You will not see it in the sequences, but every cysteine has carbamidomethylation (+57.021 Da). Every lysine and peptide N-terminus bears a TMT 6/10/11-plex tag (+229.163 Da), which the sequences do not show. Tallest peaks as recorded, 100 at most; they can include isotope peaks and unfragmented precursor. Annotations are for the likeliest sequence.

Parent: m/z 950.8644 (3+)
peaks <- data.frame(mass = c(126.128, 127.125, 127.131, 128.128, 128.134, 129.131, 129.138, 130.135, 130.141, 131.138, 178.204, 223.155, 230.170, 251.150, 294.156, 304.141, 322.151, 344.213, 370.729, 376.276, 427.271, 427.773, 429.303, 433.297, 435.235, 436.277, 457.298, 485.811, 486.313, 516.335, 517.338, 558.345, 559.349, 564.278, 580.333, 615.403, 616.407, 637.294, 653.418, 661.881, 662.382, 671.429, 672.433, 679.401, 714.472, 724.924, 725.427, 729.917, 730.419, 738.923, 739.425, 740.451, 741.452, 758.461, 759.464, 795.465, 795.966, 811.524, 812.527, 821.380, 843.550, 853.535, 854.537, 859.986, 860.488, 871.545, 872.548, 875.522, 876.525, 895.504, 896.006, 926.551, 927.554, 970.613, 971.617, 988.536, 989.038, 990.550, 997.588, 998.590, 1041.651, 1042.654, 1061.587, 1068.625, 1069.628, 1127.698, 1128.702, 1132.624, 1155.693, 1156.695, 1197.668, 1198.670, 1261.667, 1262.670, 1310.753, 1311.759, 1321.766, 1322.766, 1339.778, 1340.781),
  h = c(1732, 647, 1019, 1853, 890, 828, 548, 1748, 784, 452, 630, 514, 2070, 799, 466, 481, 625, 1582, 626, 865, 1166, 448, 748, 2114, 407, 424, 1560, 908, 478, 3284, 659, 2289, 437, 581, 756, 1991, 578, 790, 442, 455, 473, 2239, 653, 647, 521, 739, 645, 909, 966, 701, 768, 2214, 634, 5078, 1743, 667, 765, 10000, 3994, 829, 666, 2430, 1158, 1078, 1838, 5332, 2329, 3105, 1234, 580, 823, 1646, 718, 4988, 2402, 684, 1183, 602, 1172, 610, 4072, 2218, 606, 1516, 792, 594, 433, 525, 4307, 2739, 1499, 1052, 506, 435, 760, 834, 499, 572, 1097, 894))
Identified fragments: 376.276 is y1 +K, 433.297 is y2 +G, 580.333 is y3 +M(+15.99), 679.401 is y4 +V, 875.522 is y6 +PV, 990.550 is y7 +D, 1061.587 is y8 +A, 1132.624 is y9 +A, 1261.667 is y10 +E, 344.213 is b1 +N, 457.298 is b2 +I, 558.345 is b3 +T, 671.429 is b4 +L, 758.461 is b5 +S, 871.545 is b6 +L, 970.613 is b7 +V, 1041.651 is b8 +A, 1155.693 is b9 +N, 1339.778 is b11 +PS, 738.923 is b12++ +H, 795.465 is b13++ +L, 859.986 is b14++ +E, 895.504 is b15++ +A, 988.536 is b17++ +AD, 516.335 is y3-CH4SO, 615.403 is y4-CH4SO, 714.472 is y5-CH4SO, 811.524 is y6-CH4SO, 926.551 is y7-CH4SO, 997.588 is y8-CH4SO, 1068.625 is y9-CH4SO, 1197.668 is y10-CH4SO, 1310.753 is y11-CH4SO, 653.418 is b4-H2O, 740.451 is b5-H2O, 853.535 is b6-H2O, 1321.766 is b11-H2O, 729.917 is b12-H2O++, 429.303 is a2, 843.550 is a6, 1127.698 is a9, 223.155 is int(HL-CO), 251.150 is int(HL), 304.141 is int(PSH-H2O), 322.151 is int(PSH), 435.235 is int(PSHL), 564.278 is int(PSHLE), 230.170 is whole tag, 126.128 is tag reporter, 127.125 is tag reporter, 127.131 is tag reporter, 128.128 is tag reporter, 128.134 is tag reporter, 129.131 is tag reporter, 129.138 is tag reporter, 130.135 is tag reporter, 130.141 is tag reporter, 131.138 is tag reporter, 517.338 is y3-CH4SO iso1, 559.349 is b3 iso1, 616.407 is y4-CH4SO iso1, 672.433 is b4 iso1, 730.419 is b12-H2O++ iso1, 739.425 is b12++ iso1, 741.452 is b5-H2O iso1, 759.464 is b5 iso1, 795.966 is b13++ iso1, 812.527 is y6-CH4SO iso1, 854.537 is b6-H2O iso1, 860.488 is b14++ iso1, 872.548 is b6 iso1, 876.525 is y6 iso1, 896.006 is b15++ iso1, 927.554 is y7-CH4SO iso1, 971.617 is b7 iso1, 989.038 is b17++ iso1, 998.590 is y8-CH4SO iso1, 1042.654 is b8 iso1, 1069.628 is y9-CH4SO iso1, 1128.702 is a9 iso1, 1156.695 is b9 iso1, 1198.670 is y10-CH4SO iso1, 1262.670 is y10 iso1, 1311.759 is y11-CH4SO iso1, 1322.766 is b11-H2O iso1, 1340.781 is b11 iso1
Best match: NITLSLVANPSHLEAADPVVM(+15.99)GK
Conf.: 0.99
Modifications: oxidation on M21
Elemental formula: C120[13C]8H214N30[15N]2O38S
Precursor error: -0.5 ppm
Explained intensity: 93%
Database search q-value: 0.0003
Protein match: 2-oxoglutarate dehydrogenase complex component E1 (Ogdh, Q60597)
Organism: Mus musculus

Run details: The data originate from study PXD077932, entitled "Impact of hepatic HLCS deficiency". The biological material was derived from Mus musculus. Conditions of this sample: run type: fraction series; material: liver; genotype: Hlcs floxed; time: 24 h fasted; tmt mix: eGFP-injected control and iCre-injected Hlcs liver knockout; fraction: 9. The peptides come from proteins digested with trypsin. Spectra from Orbitrap Fusion Lumos, fragmentation method HCD.